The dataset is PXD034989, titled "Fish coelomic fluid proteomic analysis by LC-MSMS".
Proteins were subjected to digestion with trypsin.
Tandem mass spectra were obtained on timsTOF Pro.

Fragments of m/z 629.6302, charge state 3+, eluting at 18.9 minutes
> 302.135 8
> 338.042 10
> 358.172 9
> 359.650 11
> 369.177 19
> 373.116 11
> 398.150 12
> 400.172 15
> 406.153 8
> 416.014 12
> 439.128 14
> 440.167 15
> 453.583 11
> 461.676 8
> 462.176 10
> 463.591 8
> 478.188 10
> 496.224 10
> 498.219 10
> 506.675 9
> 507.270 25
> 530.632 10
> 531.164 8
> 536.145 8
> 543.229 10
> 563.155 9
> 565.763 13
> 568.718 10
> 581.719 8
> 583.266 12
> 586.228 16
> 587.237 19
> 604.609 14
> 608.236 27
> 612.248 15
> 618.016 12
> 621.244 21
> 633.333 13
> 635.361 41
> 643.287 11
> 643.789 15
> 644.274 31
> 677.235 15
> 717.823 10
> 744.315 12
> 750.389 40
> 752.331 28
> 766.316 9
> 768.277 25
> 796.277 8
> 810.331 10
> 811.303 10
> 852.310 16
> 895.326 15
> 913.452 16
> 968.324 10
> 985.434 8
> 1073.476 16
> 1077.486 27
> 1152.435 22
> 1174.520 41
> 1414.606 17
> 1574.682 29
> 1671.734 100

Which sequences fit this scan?
SKPAAEETC[Carbamidomethyl]YDKFNAR
Reliability: confident, 99%

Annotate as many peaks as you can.
369.177 internal PAAE, 439.128 internal C[Carbamidomethyl]YD, 498.219 internal PAAEE, 507.270 y4, 635.361 y5, 643.287 y10-H2O^2, 643.789 y10-H2O^2 M+1, 750.389 y6, 752.331 y12^2, 913.452 y7, 1073.476 y8, 1174.520 y9, 1414.606 y11-H2O, 1574.682 y13, 1671.734 y14

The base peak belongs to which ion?
The signal at m/z 1671.734 corresponds to y14, namely the last 14 residues (PAAEETCYDKFNAR), charge 1+.

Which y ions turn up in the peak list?
y4, y5, y6, y7, y8, y9, y12, y13 and y14.

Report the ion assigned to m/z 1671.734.
The ion y14 gives the peak at m/z 1671.734; it corresponds to the last 14 residues (PAAEETCYDKFNAR), charge 1+.

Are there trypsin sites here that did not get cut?
The enzyme failed to cut after K12, giving a count of 1.